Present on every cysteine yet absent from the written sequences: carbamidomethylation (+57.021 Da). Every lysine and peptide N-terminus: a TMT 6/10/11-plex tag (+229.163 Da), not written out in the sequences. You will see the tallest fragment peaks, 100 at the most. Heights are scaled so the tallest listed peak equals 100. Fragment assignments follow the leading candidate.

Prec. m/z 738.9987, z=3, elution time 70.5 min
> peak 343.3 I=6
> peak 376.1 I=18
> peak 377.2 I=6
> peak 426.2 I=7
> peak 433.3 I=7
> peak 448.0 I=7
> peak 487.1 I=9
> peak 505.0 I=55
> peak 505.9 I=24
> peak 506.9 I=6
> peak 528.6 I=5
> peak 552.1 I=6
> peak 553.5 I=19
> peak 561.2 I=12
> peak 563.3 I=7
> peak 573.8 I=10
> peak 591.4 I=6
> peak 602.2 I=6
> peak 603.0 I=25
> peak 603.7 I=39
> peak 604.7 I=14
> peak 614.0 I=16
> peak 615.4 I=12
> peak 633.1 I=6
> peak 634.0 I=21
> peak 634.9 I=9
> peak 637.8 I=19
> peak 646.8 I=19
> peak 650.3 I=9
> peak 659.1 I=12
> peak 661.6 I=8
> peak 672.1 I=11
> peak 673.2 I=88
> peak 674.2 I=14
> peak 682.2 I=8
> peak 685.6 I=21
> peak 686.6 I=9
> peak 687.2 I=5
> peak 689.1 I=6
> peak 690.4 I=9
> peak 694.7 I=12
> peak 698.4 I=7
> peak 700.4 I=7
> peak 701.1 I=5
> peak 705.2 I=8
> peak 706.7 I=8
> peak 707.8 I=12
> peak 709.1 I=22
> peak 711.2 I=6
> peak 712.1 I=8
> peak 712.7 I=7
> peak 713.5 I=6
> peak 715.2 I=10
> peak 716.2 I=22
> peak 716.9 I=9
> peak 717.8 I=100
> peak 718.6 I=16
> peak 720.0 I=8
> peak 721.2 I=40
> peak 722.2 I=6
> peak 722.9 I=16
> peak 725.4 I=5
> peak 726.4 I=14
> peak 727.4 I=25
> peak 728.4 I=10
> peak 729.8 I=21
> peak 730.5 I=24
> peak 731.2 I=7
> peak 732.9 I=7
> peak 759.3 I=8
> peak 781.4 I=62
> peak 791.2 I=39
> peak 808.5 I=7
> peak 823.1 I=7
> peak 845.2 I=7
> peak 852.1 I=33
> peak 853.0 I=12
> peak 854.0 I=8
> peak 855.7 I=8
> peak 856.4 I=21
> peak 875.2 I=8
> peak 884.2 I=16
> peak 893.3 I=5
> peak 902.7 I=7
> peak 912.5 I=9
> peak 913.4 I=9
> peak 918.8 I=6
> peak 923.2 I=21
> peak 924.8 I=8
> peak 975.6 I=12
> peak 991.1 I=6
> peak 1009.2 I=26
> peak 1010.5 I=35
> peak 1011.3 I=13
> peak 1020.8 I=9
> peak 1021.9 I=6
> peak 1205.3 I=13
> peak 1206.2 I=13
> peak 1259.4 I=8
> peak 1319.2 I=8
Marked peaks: 448.0 [y3], 505.0 [y4], 634.0 [y5], 781.4 [y6], 852.1 [y7], 923.2 [y8], 1010.5 [y9], 603.7 [y11++], 487.1 [b3], 1009.2 [b7], 1205.3 [b9], 603.0 [b9++], 646.8 [b10++], 682.2 [b11++], 717.8 [b12++], 791.2 [b13++], 884.2 [b15++], 1020.8 [b17++], 716.2 [b5-H2O], 991.1 [b7-H2O], 637.8 [b10-H2O++], 673.2 [b11-H2O++], 855.7 [b14++ or y15-H2O++], 505.9 [y4 iso1], 634.9 [y5 iso1], 853.0 [y7 iso1], 1011.3 [y9 iso1], 1206.2 [b9 iso1]
Top candidate: GEASCCDPVSAAFEGCLR (99%)
Formula: C87[13C]4H144N25[15N]O32S3
Calculated mass: 2213.9707 Da
Explained intensity: 50%
Cleavages seen: 10 of 17
From protein: NPC intracellular cholesterol transporter 1 (NPC1, O15118)
Organism: Homo sapiens
Neutral mass: 2213.974 Da
Residues the ladder does not order: G1-A3, S4-D7, P8-V9, C16-L17

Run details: Species: Homo sapiens. Recorded for this sample: material: cells (streptavidin-enriched proximity-labeled proteins); genotype: doxycycline-inducible AT1R-APEX overexpression; extract: biotin-streptavidin enrichment; method: TMT multiplexed labeling, Orbitrap. Protease for the digest: trypsin. For these spectra the fragmentation method was CID. The fragment scans are low resolution (about ±0.5 m/z).